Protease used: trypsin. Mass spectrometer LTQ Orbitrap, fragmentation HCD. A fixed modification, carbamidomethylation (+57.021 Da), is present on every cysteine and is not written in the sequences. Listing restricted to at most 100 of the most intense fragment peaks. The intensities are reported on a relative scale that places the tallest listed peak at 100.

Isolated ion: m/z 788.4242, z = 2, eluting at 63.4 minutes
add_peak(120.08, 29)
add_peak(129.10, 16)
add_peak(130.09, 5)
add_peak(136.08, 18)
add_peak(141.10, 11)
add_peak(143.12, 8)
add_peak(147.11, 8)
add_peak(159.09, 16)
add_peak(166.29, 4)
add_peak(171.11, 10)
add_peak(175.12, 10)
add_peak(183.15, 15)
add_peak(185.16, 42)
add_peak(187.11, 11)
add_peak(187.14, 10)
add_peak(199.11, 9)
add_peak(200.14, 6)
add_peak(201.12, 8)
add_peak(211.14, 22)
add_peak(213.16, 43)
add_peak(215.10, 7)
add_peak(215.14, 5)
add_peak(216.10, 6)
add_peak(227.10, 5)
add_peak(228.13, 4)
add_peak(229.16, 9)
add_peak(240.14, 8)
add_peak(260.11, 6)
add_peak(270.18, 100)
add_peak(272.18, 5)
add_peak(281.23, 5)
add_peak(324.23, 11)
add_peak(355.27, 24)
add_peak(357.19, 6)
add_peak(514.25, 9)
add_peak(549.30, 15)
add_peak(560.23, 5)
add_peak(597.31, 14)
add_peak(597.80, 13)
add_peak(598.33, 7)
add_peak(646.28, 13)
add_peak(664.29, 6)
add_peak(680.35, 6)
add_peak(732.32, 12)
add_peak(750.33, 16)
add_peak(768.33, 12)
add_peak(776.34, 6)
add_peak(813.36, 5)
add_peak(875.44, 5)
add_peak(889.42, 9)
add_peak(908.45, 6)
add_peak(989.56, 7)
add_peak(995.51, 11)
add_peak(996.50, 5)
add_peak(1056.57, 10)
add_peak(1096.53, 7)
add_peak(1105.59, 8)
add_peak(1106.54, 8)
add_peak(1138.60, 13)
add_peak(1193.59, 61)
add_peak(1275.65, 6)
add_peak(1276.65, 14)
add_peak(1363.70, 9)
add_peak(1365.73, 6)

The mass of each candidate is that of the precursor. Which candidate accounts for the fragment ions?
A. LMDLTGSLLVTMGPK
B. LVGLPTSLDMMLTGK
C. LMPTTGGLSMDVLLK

LVGLPTSLDMMLTGK, choice B. b and y ions matched: 2 for A, 10 for B and 1 for C.

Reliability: high
Marked peaks: 147.11 = y1 +K; 549.30 = y5; 680.35 = y6 +M; 908.45 = y8 +LD; 995.51 = y9 +S; 1096.53 = y10 +T; 1193.59 = y11 +P; 1363.70 = y13 +GL; 213.16 = b2 +LV; 270.18 = b3 +G; 129.10 = y1-18; 130.09 = y1-17; 187.11 = y2-17; 185.16 = a2; 514.25 = internal PTSLD